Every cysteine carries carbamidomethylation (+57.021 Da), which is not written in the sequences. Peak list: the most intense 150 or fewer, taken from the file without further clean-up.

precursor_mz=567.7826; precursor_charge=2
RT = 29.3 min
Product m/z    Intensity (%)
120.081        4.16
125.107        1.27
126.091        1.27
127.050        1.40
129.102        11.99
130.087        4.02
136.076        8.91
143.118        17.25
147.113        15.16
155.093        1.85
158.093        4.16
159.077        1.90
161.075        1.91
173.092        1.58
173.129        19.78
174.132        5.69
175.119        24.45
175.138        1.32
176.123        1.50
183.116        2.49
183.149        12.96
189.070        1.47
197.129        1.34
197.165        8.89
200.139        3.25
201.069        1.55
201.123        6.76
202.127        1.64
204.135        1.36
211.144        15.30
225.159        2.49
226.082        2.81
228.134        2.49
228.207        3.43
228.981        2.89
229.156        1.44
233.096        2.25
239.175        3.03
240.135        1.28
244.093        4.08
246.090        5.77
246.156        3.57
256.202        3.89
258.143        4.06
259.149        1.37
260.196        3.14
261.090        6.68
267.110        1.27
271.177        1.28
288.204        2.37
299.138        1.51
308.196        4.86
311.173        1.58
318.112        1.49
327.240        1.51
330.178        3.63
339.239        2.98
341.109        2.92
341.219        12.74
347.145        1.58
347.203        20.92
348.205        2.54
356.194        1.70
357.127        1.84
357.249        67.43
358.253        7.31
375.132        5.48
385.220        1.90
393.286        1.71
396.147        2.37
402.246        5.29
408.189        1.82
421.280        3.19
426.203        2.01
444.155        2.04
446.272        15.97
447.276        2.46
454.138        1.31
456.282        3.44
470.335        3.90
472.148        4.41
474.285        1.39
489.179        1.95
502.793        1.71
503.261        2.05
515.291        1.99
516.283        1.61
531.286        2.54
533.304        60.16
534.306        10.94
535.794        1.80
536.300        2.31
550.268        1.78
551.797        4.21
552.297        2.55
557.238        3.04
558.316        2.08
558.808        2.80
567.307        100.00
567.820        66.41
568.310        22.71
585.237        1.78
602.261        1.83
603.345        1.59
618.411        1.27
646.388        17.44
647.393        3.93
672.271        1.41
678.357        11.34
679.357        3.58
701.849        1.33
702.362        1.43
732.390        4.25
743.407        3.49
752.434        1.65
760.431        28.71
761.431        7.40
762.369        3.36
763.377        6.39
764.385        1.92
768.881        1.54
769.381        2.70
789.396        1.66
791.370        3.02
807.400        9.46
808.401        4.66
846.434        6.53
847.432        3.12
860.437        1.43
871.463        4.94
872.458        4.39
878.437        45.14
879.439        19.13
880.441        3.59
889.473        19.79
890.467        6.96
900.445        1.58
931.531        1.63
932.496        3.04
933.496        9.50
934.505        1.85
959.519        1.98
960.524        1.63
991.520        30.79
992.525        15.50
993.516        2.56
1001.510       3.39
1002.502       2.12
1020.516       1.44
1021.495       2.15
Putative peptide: GGMENISVTAR [almost certain, 99%]
Modified residues: none
Calculated mass: 1133.5499 Da
Mass error: +0.7 ppm
Explained intensity: 25%
Backbone bonds with an ion: 9 of 10
Residues whose order the peaks leave open: none
Explained peaks:
- 533.304: y5
- 760.431: y7
- 175.119: y1
- 347.203: y3
- 889.473: y8
- 646.388: y6
- 446.272: y4
- 534.306: y5 M+1
- 761.431: y7 M+1
- 246.090: b3
- 375.132: b4
- 871.463: y8-18
- 472.148: b5-17
- 158.093: y1-17
- 647.393: y6 M+1
- 330.178: y3-17
- 246.156: y2
- 743.407: y7-17
- 348.205: y3 M+1
- 447.276: y4 M+1
- 515.291: y5-18
- 489.179: b5
- 357.127: b4-18
- 602.261: b6
- 585.237: b6-17
- 176.123: y1 M+1
- 318.112: GME internal
- 1020.516: y9
- 672.271: b7-17

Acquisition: Experimental condition: organism: Metallosphaera javensis; material: whole cells; treatment: none (host monoculture). Cleaved with trypsin. Peptides were fragmented with HCD and the spectra were recorded on Orbitrap Exploris 480.